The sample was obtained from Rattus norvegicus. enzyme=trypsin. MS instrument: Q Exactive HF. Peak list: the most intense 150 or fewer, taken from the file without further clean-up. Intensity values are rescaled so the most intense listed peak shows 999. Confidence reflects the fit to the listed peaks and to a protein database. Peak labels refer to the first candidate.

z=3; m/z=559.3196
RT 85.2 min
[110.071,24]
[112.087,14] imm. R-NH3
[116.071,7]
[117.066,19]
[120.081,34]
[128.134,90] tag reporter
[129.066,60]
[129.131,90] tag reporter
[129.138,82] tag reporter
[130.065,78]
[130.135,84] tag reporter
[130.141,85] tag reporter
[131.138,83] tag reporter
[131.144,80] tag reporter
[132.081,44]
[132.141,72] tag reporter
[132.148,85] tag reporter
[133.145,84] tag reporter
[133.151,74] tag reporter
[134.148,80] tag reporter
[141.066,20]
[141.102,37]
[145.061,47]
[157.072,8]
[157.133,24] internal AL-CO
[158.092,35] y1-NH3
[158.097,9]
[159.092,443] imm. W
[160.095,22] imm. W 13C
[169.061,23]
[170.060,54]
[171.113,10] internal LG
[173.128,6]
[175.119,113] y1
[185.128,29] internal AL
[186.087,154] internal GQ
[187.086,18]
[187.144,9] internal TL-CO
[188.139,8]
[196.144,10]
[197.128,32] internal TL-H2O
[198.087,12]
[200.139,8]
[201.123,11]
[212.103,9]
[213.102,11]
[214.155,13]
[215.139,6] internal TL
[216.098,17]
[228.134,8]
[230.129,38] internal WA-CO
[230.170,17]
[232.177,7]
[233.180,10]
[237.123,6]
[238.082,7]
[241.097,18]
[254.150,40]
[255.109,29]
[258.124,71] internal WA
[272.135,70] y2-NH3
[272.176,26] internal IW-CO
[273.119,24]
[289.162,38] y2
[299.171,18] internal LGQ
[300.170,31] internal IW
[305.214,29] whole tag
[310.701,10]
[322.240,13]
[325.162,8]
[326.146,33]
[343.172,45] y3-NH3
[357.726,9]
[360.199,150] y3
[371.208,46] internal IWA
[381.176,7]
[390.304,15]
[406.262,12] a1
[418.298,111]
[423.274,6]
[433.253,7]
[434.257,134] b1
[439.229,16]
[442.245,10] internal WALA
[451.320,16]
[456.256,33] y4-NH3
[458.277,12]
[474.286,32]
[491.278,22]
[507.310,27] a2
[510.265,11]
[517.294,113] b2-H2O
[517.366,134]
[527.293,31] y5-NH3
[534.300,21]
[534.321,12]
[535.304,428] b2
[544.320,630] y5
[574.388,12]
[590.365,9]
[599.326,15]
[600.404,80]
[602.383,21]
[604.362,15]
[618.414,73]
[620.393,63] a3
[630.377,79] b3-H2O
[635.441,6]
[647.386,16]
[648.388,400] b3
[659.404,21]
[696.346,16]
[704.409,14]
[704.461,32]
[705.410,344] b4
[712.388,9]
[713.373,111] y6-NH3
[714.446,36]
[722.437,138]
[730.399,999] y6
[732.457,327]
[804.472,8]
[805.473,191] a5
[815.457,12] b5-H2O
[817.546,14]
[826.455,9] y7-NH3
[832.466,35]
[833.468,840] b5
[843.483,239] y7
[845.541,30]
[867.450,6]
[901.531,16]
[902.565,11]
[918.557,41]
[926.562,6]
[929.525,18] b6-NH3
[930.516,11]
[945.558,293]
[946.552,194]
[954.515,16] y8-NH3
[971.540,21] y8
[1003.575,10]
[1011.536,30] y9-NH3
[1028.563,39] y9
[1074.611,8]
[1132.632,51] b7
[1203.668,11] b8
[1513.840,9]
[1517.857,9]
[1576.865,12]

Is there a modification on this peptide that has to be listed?
Yes, the following: a TMTpro tag on the N-terminus.

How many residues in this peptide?
It has 12 residues.

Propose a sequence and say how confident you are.
* (tmtpro)-ETLGQIWALANR | 0.99

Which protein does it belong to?
Synergin gamma (Synrg, Q9JKC9), residues 431 to 442.